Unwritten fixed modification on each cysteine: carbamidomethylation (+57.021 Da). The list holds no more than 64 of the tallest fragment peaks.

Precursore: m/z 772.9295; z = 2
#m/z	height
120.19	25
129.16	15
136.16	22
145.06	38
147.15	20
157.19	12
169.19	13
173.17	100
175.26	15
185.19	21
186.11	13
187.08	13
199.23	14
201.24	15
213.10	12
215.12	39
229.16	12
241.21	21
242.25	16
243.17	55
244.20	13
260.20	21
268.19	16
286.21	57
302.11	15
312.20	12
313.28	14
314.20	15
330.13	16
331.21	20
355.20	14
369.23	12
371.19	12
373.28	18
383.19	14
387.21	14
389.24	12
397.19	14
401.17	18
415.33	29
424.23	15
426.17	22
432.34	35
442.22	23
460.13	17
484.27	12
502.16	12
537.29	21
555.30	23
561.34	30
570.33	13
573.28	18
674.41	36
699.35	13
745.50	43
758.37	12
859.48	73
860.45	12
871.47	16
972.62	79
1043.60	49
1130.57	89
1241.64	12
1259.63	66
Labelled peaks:
  147.15 y1
  260.20 y2
  331.21 y3
  432.34 y4
  561.34 y5
  674.41 y6
  745.50 y7
  373.28 y7++
  859.48 y8
  972.62 y9
  1043.60 y10
  1130.57 y11
  1259.63 y12
  173.17 b2
  286.21 b3
  502.16 b5
  573.28 b6
  871.47 b9
  129.16 y1-H2O
  243.17 y2-NH3
  313.28 y3-H2O
  314.20 y3-NH3
  268.19 b3-H2O
  397.19 b4-H2O
  484.27 b5-H2O
  555.30 b6-H2O
  145.06 a2
  387.21 a4
  415.33 b4 or y4-NH3
  860.45 y8 isotope
Likeliest peptide: TAIESALNALETALK (confident, 99%)
Elemental formula: C67H117N17O24 | Calculated monoisotopic mass: 1543.8457 Da | Error: -0.8 ppm | Share of listed intensity explained: 65% | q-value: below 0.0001

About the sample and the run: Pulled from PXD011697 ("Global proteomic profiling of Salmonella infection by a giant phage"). Experimental condition: organism: Salmonella enterica serovar Typhimurium; material: cells; medium: M9CA medium with glucose. Protease: trypsin. MS/MS acquired on Orbitrap Fusion Lumos. Fragment tolerance: 0.5 m/z.